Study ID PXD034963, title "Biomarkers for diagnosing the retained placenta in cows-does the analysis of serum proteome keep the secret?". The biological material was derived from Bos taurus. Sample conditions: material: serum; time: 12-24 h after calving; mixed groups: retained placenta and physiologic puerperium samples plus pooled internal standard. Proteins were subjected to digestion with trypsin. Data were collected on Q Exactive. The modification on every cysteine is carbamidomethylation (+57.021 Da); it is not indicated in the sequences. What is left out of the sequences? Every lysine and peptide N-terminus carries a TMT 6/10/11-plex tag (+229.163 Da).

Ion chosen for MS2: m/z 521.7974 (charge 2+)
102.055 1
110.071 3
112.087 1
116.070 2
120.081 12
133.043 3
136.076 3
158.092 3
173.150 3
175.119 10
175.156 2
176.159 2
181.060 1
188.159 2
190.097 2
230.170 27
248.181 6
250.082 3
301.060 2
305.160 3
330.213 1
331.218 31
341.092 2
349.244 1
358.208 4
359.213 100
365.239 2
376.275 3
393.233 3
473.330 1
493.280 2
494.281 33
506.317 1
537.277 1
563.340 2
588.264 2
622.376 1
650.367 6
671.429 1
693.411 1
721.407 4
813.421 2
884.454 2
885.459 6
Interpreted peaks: 112.087 Imm-R-NH3 | 120.081 Imm-F | 136.076 Imm-Y | 158.092 y1-NH3 | 175.119 y1 | 230.170 cleaved tag | 305.160 y2-NH3 | 365.239 a1 | 393.233 b1 | 506.317 b2 | 537.277 y5 | 563.340 b3 | 622.376 a4 | 650.367 b4 | 693.411 a5 | 721.407 b5
Peptide matches:
1. YIGSAFR [highly likely, 85%]
Modified residues: only the fixed ones | Elemental formula: C46[13C]4H76N11[15N]O12 | Calculated monoisotopic mass: 1041.5810 Da | Bond coverage: 6 of 6 | Peptide ends: one end was not made by the enzyme | Order not fixed by the main ion series: none